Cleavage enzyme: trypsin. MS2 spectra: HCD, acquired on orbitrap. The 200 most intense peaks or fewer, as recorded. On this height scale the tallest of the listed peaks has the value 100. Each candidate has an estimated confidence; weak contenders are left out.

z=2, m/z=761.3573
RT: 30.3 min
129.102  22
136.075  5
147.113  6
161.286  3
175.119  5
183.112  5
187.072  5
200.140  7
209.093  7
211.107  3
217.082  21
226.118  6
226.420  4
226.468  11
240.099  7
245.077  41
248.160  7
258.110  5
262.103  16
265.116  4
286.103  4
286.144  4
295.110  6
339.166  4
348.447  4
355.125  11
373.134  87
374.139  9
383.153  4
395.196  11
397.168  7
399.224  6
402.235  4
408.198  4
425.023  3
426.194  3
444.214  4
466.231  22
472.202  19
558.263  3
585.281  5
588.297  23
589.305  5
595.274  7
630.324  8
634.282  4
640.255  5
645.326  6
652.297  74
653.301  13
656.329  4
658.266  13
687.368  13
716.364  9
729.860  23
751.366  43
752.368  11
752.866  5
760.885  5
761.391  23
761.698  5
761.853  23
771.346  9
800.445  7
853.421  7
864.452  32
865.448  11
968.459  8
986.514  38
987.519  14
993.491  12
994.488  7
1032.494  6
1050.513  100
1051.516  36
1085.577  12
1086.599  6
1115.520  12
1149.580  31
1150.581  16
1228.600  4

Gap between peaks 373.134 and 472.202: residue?
The observed gap, 99.068, agrees with the residue mass of valine (V), 99.068.

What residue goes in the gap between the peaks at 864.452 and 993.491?
gap=129.039; residue=glutamate (E); residue mass=129.043

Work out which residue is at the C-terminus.
Lysine (K).

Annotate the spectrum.
- 129.102: y1-18
- 147.113: y1
- 187.072: int GE
- 217.082: a2
- 240.099: int EQ-18
- 245.077: b2
- 248.160: y2
- 258.110: int EQ
- 355.125: b3-18
- 373.134: b3
- 374.139: b3 iso1
- 395.196: y3
- 399.224: int VGEL
- 402.235: y4-64
- 466.231: y4
- 472.202: b4
- 588.297: y6-64
- 589.305: y6-64 iso1
- 595.274: y5
- 630.324: y12-18(2+)
- 634.282: y6-18
- 640.255: b6-18
- 652.297: y6
- 653.301: y6 iso1
- 658.266: b6
- 687.368: y7-64
- 751.366: y7
- 752.368: y7 iso1
- 771.346: b7
- 800.445: y8-64
- 864.452: y8
- 865.448: y8 iso1
- 986.514: y10-64
- 987.519: y10-64 iso1
- 993.491: y9
- 994.488: y9 iso1
- 1032.494: y10-18
- 1050.513: y10
- 1051.516: y10 iso1
- 1085.577: y11-64
- 1149.580: y11
- 1150.581: y11 iso1

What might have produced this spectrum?
DEQVGELVGEAM[Oxidation]TK (prob. 0.99)

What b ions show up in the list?
b2, b3, b4, b6 and b7.